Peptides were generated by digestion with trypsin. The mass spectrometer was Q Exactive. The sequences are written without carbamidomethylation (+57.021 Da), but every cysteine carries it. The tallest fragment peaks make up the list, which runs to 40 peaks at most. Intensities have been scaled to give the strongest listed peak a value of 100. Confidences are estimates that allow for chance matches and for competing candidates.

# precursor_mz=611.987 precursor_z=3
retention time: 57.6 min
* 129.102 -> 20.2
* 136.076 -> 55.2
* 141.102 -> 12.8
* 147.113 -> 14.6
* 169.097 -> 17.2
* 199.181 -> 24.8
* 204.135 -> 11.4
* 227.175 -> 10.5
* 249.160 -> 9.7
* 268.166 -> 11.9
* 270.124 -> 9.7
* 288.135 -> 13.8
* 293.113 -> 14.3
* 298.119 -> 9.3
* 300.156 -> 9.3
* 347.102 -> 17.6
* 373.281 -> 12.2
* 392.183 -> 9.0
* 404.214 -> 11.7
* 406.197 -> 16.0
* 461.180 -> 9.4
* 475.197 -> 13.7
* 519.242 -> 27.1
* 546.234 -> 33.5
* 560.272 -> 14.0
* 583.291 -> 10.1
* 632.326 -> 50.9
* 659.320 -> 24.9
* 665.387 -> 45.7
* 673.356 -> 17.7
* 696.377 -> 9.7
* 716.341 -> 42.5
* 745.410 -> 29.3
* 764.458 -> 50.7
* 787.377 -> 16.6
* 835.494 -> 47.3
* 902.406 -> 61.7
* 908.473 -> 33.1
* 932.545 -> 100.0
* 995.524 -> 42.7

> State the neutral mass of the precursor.
The m/z less the proton mass (1.00728), all multiplied by 3, is 1832.939 Da.

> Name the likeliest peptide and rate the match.
KACDALGADPAVYELLK
P(correct): 0.99

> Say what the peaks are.
147.113 [y1] | 373.281 [y3] | 665.387 [y5] | 764.458 [y6] | 835.494 [y7] | 932.545 [y8] | 475.197 [b4] | 546.234 [b5] | 659.320 [b6] | 716.341 [b7] | 787.377 [b8] | 902.406 [b9] | 129.102 [y1-H2O] | 141.102 [int. PA-CO] | 169.097 [int. PA] | 199.181 [int. LL-CO] | 227.175 [int. LL] | 268.166 [int. PAV] | 293.113 [int. YE] | 300.156 [int. DAL] | 347.102 [int. ACD] | 392.183 [int. VYE] | 406.197 [int. YEL] | 560.272 [int. PAVYE] | 673.356 [int. PAVYEL] | 136.076 [imm Y]